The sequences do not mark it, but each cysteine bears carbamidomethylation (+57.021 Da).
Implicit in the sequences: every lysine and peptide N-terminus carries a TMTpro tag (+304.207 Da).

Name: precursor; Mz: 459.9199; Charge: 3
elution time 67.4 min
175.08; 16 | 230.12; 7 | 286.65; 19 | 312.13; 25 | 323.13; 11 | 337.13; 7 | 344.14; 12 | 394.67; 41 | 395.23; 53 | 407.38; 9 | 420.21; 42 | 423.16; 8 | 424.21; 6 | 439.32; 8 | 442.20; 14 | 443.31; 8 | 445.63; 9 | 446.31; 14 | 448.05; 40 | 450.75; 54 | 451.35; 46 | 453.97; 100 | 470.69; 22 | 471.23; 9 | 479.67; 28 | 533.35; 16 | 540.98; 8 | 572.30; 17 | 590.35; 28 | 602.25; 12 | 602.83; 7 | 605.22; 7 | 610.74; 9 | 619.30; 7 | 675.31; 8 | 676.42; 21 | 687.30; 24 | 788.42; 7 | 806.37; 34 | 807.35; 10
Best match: DLGTDLFHR - near certain, 99%
Modifications: only the fixed ones
Monoisotopic mass: 1376.7373 Da
Explained intensity: 63%
Bond coverage: 7 of 8
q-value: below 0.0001
Organism: Streptomyces formicae
Precursor neutral mass: 1376.738 Da
Order not shown by the fragments: L6-F7
Assigned peaks:
175.08; 16 <y1> | 230.12; 7 <n/a> | 286.65; 19 <y4++> | 312.13; 25 <y2> | 323.13; 11 <n/a> | 337.13; 7 <b4-H2O++> | 344.14; 12 <y5++> | 394.67; 41 <y6++> | 395.23; 53 <n/a> | 407.38; 9 <n/a> | 420.21; 42 <b1> | 423.16; 8 <y7++> | 424.21; 6 <n/a> | 439.32; 8 <n/a> | 442.20; 14 <y3-NH3> | 443.31; 8 <n/a> | 445.63; 9 <n/a> | 446.31; 14 <n/a> | 448.05; 40 <n/a> | 450.75; 54 <n/a> | 451.35; 46 <b6-H2O++> | 453.97; 100 <parent-H2O+++> | 470.69; 22 <y8-H2O++> | 471.23; 9 <n/a> | 479.67; 28 <y8++> | 533.35; 16 <b2> | 540.98; 8 <n/a> | 572.30; 17 <y4> | 590.35; 28 <b3> | 602.25; 12 <b8++> | 602.83; 7 <n/a> | 605.22; 7 <n/a> | 610.74; 9 <n/a> | 619.30; 7 <n/a> | 675.31; 8 <n/a> | 676.42; 21 <n/a> | 687.30; 24 <y5> | 788.42; 7 <n/a> | 806.37; 34 <b5> | 807.35; 10 <b5 iso1>

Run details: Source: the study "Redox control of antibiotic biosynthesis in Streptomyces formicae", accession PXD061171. Species: Streptomyces formicae. Conditions of this sample: material: whole-cell biomass; medium: SFM agar; time: 5 days growth. The protease here was trypsin. Mass spectrometer: Orbitrap Eclipse. Fragmentation method: CID. Low-resolution MS/MS; allow 0.5 m/z on fragment masses.